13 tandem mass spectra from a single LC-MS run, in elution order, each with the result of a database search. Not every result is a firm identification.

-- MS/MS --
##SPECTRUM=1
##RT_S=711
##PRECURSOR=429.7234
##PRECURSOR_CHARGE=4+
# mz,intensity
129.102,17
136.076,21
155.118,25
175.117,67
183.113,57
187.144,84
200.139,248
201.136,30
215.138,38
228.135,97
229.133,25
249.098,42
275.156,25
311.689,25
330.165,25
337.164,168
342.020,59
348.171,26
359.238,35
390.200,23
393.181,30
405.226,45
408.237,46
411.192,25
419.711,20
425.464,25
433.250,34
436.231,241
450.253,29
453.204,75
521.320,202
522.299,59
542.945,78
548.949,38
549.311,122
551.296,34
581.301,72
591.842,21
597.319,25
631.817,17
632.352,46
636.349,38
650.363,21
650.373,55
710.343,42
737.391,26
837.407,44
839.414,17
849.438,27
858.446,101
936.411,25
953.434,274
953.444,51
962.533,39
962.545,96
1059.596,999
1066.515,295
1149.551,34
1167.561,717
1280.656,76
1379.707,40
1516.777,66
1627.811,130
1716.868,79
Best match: AQHVITLDQEKYDR
Match confidence: 99%
Cleavages seen: 12 of 13 | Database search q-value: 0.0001
Ion assignments: 1167.561 is y9, 1066.515 is y8, 953.434 is y7, 436.231 is b4, 521.320 is a5, 337.164 is b3, 1627.811 is y13-NH3, 549.311 is b5, 187.144 is int. IT-CO, 1280.656 is y10, 453.204 is y3, 581.301 is y4, 175.117 is y1, 1516.777 is y12, 408.237 is a4, 632.352 is b6-H2O, 710.343 is y5, 1379.707 is y11, 548.949 is y13+++, 215.138 is int. IT, 1149.551 is y9-H2O, 275.156 is b5++, 330.165 is int. TLD, 411.192 is y6-NH3++, 425.464 is precursor-NH3++++, 936.411 is y7-NH3, 136.076 is imm(Y), 650.363 is b6, 419.711 is y6++, 631.817 is y10-H2O++
Another precursor seems to contribute: NLPPKTFGASVR, 3+, precursor 429.58. Ions: 228.135 is b2, 636.349 is y6, 737.391 is y7, 962.545 is y9, 1059.596 is y10

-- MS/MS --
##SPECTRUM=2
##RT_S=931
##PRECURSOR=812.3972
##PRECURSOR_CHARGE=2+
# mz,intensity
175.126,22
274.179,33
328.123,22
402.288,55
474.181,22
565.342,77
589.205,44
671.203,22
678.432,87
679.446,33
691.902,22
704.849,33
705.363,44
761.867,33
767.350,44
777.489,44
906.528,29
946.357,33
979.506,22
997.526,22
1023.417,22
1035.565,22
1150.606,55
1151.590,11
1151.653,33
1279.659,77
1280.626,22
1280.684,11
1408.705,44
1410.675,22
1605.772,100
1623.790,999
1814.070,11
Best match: TNEEDEEVLYKVR
Match confidence: 99%
Cleavages seen: 10 of 12 | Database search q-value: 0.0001
Ion assignments: 678.432 is y5, 565.342 is y4, 1279.659 is y10, 402.288 is y3, 1150.606 is y9, 589.205 is b5, 777.489 is y6, 1408.705 is y11, 704.849 is y11++, 761.867 is y12++, 946.357 is b8, 906.528 is y7, 474.181 is b4, 1035.565 is y8

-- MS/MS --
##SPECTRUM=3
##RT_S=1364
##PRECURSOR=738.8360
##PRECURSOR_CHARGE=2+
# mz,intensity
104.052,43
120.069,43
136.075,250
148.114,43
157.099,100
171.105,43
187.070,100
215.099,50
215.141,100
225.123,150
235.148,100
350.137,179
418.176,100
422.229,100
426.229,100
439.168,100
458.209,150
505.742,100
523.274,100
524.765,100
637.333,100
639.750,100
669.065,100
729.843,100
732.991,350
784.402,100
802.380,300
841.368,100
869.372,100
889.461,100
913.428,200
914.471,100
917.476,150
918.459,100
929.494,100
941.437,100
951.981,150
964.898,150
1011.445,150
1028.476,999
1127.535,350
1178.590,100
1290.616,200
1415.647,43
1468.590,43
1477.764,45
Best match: GEYVDFENTFQK
Match confidence: 90%
Cleavages seen: 5 of 11 | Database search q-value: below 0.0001
Ion assignments: 1028.476 is y8, 1127.535 is y9, 136.075 is imm(Y), 913.428 is y7, 1290.616 is y10, 350.137 is b3, 1011.445 is y8-NH3, 187.070 is b2, 505.742 is y8-H2O++, 637.333 is y5, 729.843 is precursor-H2O++

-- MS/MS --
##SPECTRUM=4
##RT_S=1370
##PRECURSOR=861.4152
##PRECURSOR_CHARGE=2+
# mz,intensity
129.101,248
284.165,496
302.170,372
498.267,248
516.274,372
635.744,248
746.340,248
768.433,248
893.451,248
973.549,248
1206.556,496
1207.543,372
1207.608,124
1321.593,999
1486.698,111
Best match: TSLVDPDTPDEYLTR
Match confidence: 90%
Cleavages seen: 4 of 14 | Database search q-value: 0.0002
Ion assignments: 1321.593 is y11, 284.165 is b3-H2O, 1206.556 is y10, 302.170 is b3, 516.274 is b5, 893.451 is y7

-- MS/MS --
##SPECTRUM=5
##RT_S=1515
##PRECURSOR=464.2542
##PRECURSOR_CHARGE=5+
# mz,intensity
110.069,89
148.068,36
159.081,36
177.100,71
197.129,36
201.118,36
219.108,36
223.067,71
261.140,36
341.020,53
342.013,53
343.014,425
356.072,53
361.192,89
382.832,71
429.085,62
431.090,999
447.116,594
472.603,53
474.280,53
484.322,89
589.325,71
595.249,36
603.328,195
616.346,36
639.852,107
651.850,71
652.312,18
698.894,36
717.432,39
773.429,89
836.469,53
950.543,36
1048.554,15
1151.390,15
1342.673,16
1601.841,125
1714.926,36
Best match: GFRIELGEIDTHLSQHPLVR
Match confidence: 80%
Other candidates: GFRIELGEIDTHISQHPLVR (10%)
Ion assignments (best match): 603.328 is b5, 1601.841 is y14, 110.069 is imm(H), 361.192 is b3, 484.322 is y4, 773.429 is b7, 177.100 is a2, 651.850 is y11++, 472.603 is y12+++, 474.280 is b4, 836.469 is y7, 1714.926 is y15, 1048.554 is y18-NH3++

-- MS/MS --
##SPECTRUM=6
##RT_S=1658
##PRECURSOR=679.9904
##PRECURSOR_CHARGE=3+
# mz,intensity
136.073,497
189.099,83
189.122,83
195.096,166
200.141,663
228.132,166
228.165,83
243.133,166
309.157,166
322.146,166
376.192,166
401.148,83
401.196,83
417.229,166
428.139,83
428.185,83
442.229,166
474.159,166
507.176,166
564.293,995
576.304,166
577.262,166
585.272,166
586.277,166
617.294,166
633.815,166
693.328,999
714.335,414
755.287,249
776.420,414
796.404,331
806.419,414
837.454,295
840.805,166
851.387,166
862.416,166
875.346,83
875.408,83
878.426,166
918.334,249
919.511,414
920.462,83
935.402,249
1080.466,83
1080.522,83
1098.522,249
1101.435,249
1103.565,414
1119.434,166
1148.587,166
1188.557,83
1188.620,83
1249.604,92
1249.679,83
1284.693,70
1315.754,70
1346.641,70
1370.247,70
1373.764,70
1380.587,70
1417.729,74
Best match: NLADNDEYPSLIEFQNR
Match confidence: 90%
Cleavages seen: 7 of 16 | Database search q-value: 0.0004
Ion assignments: 693.328 is y5, 564.293 is y4, 200.141 is a2, 136.073 is imm(Y), 806.419 is y6, 919.511 is y7, 1103.565 is y9, 755.287 is b7-NH3, 918.334 is b8-NH3, 1101.435 is b10-H2O, 228.132 is b2, 243.133 is int. IE, 633.815 is y10++, 1119.434 is b10, 1249.604 is y10-NH3

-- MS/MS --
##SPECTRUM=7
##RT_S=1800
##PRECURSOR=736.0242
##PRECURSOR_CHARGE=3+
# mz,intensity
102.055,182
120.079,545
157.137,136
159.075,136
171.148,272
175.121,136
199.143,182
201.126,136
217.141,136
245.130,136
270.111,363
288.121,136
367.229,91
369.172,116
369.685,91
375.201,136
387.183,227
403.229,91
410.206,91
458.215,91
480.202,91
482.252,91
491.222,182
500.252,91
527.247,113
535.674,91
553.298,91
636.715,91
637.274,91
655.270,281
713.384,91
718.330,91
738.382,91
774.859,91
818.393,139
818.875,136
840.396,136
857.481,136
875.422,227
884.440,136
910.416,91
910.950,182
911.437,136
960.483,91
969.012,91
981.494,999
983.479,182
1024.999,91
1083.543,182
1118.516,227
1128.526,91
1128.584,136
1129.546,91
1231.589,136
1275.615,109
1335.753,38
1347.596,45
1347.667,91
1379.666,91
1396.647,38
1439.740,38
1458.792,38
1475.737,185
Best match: ASEVALSSDAFFPFPDNVHR
Match confidence: 90%
Cleavages seen: 9 of 19 | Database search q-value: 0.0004
Ion assignments: 981.494 is y8, 120.079 is imm(F), 270.111 is b3-H2O, 387.183 is b4, 102.055 is imm(E), 818.393 is y14++, 159.075 is b2, 175.121 is y1, 288.121 is b3, 884.440 is y7, 369.172 is b4-H2O, 1275.615 is y10, 482.252 is y8-H2O++, 553.298 is b6-H2O, 774.859 is y13++

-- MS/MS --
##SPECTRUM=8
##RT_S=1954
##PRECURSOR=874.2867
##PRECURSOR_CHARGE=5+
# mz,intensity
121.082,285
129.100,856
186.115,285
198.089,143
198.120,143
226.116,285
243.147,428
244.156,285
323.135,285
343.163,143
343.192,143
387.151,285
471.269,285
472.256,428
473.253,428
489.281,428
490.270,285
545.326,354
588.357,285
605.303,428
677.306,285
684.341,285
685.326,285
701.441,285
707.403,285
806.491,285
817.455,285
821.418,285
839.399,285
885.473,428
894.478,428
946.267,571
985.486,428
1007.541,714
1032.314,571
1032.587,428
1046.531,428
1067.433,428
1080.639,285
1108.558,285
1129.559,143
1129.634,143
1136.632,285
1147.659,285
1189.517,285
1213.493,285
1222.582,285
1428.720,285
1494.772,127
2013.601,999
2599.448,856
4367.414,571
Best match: KNVFVIGATNRPDQIDPALLRPGRLDQLIYVPLPDEPAR
Match confidence: 60%
Other candidates: something unlisted (40%)
Ion assignments: 2013.601 is y36++, 2599.448 is y23, 4367.414 is precursor, 243.147 is b2, 472.256 is y4, 489.281 is b4, 894.478 is y8, 226.116 is b2-NH3, 471.269 is b4-H2O, 588.357 is b5, 684.341 is y6, 701.441 is b6

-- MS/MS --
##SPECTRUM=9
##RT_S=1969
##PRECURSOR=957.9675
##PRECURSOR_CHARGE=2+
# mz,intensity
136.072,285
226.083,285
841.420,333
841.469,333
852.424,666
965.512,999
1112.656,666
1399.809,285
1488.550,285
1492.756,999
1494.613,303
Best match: ATYSPAMDILISSNFER
Match confidence: 60%
Other candidates: something unlisted (40%)
Ion assignments: 965.512 is y8, 1492.756 is y13, 852.424 is y7

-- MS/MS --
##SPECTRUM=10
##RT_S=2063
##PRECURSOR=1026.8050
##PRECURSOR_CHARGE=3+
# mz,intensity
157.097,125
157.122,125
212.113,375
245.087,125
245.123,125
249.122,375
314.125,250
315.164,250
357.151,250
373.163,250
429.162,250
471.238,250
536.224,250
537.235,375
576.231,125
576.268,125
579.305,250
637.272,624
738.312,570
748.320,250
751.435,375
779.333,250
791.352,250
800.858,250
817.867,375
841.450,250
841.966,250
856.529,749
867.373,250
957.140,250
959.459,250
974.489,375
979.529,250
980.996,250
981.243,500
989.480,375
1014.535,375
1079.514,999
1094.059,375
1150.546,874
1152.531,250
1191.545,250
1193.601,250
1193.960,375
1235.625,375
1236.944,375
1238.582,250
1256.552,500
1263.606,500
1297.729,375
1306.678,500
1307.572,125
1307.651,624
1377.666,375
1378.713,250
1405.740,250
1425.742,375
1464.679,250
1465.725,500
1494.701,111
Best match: TFFPESDPSTFTEQSAGVADLITTC[Carbamidomethyl]SGGR
Match confidence: 90%
Cleavages seen: 8 of 28 | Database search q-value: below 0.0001
Ion assignments: 1079.514 is y10, 1150.546 is y11, 637.272 is y6, 738.312 is y7, 1256.552 is b11, 249.122 is b2, 1377.666 is y14, 315.164 is int. SAGV, 429.162 is int. PESD, 536.224 is y5

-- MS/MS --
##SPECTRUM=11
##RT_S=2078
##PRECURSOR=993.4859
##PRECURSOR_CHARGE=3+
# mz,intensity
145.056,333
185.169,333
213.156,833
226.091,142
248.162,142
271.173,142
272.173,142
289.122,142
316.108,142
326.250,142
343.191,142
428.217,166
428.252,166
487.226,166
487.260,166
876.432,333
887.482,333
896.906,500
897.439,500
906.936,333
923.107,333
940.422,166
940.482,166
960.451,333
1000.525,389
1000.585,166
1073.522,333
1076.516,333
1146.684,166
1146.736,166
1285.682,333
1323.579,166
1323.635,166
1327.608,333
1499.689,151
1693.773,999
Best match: VILDTGSSNLWVPSADC[Carbamidomethyl]SSLAC[Carbamidomethyl]FLHTK
Match confidence: 90%
Cleavages seen: 8 of 26 | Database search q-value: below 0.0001
Ion assignments: 1693.773 is y15, 213.156 is b2, 896.906 is y16++, 1000.525 is b10, 876.432 is y7, 1285.682 is b12, 1323.635 is y11, 248.162 is y2, 326.250 is b3

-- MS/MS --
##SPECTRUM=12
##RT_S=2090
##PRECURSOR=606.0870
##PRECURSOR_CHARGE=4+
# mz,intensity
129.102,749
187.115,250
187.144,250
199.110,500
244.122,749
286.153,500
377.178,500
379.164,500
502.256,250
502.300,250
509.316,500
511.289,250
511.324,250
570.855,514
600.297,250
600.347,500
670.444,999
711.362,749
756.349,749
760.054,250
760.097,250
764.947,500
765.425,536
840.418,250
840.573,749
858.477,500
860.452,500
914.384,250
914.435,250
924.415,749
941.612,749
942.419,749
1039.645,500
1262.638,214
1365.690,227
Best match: TYNYVDVSVAVATPTGLITPIVK
Match confidence: 60%
Other candidates: something unlisted (40%)
Ion assignments: 670.444 is y6, 129.102 is y1-H2O, 924.415 is b8-H2O, 941.612 is y9, 942.419 is b8, 379.164 is b3, 511.324 is y10-NH3++, 1365.690 is b13-H2O

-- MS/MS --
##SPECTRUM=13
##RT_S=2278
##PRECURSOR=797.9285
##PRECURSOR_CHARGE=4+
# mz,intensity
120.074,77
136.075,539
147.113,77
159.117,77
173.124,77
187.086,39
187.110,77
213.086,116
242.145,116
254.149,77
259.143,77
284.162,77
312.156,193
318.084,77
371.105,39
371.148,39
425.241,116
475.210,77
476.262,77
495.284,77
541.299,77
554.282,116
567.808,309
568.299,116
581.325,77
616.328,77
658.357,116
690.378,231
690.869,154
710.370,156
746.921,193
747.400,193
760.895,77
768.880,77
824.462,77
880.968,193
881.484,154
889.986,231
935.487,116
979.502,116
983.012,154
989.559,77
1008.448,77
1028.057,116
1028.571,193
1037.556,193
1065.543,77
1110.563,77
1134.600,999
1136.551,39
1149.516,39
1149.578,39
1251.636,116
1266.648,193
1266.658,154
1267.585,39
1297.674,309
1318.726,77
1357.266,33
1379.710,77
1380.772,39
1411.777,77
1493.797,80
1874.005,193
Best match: IKPAHGQEIEYLLQGTLYPDVIESISFK
Match confidence: 90%
Cleavages seen: 10 of 27 | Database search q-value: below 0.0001
Ion assignments: 1134.600 is y10, 136.075 is imm(Y), 567.808 is y10++, 1297.674 is y11, 690.378 is b12++, 889.986 is b16++, 312.156 is int. PDV, 746.921 is b13++, 747.400 is y13-H2O++, 880.968 is b16-H2O++, 1037.556 is y9, 1266.648 is b11, 1874.005 is b17-H2O, 710.370 is y6, 213.086 is int. PD, 425.241 is int. PDVI, 554.282 is int. PDVIE, 1028.057 is b18++, 1493.797 is y13-H2O, 147.113 is y1, 581.325 is y5, 1379.710 is b12

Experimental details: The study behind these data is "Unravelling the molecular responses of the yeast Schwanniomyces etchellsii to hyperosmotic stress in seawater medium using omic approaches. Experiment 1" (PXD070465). Cells lysed, protein cleaned on 1D SDS-PAGE gel, trypsin digestion; nanoLC C18, 45 min gradient, TripleTOF 6600plus in SWATH mode, spectral library from gel slices. The sample: organism: Schwanniomyces etchellsii; strain: CECT 11406; material: yeast cells. Protease used: trypsin. Mass spectrometer used: TripleTOF 6600+.